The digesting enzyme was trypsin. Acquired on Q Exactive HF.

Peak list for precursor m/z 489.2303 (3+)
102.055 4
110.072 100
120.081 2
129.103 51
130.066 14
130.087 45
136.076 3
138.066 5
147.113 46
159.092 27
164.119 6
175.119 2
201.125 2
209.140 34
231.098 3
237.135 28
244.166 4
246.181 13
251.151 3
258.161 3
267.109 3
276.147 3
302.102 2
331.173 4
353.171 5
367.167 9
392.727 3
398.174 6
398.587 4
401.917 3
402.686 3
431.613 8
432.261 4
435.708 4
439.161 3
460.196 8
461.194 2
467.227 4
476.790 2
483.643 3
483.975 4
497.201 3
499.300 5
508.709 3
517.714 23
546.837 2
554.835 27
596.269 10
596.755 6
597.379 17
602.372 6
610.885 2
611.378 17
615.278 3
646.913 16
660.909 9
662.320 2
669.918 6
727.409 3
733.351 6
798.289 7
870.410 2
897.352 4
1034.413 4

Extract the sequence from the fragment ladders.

The precursor at m/z 489.2303, charge 3+, has a neutral mass of 1464.669 Da.

Reading the y ions from the C-terminus, with water plus a proton (19.018) as the start:
y1 147.113: +128.095 = K
y2 246.181: +99.068 = V
y3 432.261: +186.080 = W
y5 662.320: +230.059 = a gap consistent with D + D
y6 733.351: +71.031 = A
y7 870.410: +137.059 = H
From the last y ion to the intact peptide (MH+): 595.27 = a gap, left open

We read the b series from the N-terminus, starting from a proton (1.007):
b2 237.135: +236.128 = a gap (could be H + V, in either order)
b4 467.227: +230.092 = a gap (could be E + T, or M + V, in either order)
b5 596.269: +129.042 = E
b? 1034.413: +438.144 = a gap, left open
Final b -> MH+ less water: 413.25 = a gap, left open

Putting the steps together: (236.128 Da)(230.092 Da)EHA(230.059 Da)WVK. This is not a full sequence.

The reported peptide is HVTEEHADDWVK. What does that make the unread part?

HV weighs 236.127, for the gap of 236.128.
TE weighs 230.090, for the gap of 230.092.
DD weighs 230.054, for the gap of 230.059.
Its calculated mass is 1464.663 Da, and the precursor gives 1464.669.

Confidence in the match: very high, 99%
Labelled peaks:
102.055 → E immonium
110.072 → H immonium
129.103 → y1-H2O
130.087 → y1-NH3
147.113 → y1
159.092 → W immonium
201.125 → VT internal
209.140 → a2
231.098 → TE internal
237.135 → b2
246.181 → y2
267.109 → EH internal
367.167 → b6^2
402.686 → b7^2
432.261 → y3
435.708 → y7^2
439.161 → HADD internal
460.196 → b8^2
467.227 → b4
497.201 → TEEH internal
508.709 → b9-H2O^2
517.714 → b9^2
596.269 → b5
615.278 → y10^2
662.320 → y5
733.351 → y6
870.410 → y7
1034.413 → b9